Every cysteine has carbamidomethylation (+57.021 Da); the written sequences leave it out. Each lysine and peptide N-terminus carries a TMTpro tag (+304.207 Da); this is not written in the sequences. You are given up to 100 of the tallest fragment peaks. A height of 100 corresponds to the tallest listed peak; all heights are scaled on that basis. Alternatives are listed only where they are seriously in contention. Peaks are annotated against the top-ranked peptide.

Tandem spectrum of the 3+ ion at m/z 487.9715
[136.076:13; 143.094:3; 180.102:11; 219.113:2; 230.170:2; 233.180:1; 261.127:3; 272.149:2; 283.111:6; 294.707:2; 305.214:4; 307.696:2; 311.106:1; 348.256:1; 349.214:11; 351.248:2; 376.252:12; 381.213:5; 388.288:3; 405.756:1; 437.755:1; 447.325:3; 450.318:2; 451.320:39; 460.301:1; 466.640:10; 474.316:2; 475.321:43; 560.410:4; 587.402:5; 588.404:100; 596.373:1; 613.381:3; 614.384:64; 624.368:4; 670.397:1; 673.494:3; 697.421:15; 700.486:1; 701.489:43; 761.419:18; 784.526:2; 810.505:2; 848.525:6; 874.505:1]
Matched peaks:
y1 451.32
y2 614.38
y2++ 307.70
y3 761.42
y3++ 381.21
y4 874.51
y4++ 437.76
b1 376.25
b2 475.32
b3 588.40
b4 701.49
b5 848.53
y2-H2O 596.37
y3-CH4SO 697.42
y3-CH4SO++ 349.21
y4-CH4SO 810.51
y4-CH4SO++ 405.76
b5-CH4SO 784.53
a1 348.26
a2 447.33
a3 560.41
a4 673.49
precursor-CH4SO+++ 466.64
int IM[Oxidation] 261.13
int M[Oxidation]Y-CO 283.11
int M[Oxidation]Y 311.11
Imm-Y 136.08
tag ion 305.21
Call: AVLIM[Oxidation]YK, probability 0.99
Modified residues: oxidation on M5 | Molecular formula: C56[13C]14H118N10[15N]4O16S | Share of listed intensity explained: 90% | Cleavages seen: 6 of 6 | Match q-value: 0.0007 | Source protein: AP-3 complex subunit delta-1 (Ap3d1, O54774) | Organism: Mus musculus | Measured neutral mass: 1460.893 Da | Stretches of unproven order: none

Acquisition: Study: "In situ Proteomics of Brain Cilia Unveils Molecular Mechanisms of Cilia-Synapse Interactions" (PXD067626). Derived from Mus musculus. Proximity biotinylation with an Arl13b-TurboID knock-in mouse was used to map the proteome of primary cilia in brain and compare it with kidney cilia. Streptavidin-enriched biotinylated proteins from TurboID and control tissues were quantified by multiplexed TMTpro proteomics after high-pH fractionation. Conditions of this sample: extract: streptavidin-enriched biotinylated proteins; fraction: fraction 11. Digested with trypsin. Ions fragmented via HCD.